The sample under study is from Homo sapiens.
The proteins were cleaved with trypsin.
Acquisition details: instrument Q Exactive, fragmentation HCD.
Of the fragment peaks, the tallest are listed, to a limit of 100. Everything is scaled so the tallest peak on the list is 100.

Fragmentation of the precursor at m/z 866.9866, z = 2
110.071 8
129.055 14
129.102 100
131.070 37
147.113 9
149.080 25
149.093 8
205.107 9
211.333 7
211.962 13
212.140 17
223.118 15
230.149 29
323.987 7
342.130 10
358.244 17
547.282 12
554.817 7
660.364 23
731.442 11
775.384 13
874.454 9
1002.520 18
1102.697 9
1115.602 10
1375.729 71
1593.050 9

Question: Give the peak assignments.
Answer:
y1-H2O	129.102
y1	147.113
b2-H2O	212.140
b2	230.149
b3	358.244
y6	547.282
y7	660.364
b6	731.442
y8	775.384
y9	874.454
y10	1002.520
y11	1115.602
y13	1375.729

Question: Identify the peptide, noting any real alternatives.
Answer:
1) KTKPYIQVDIGGGQTK	0.99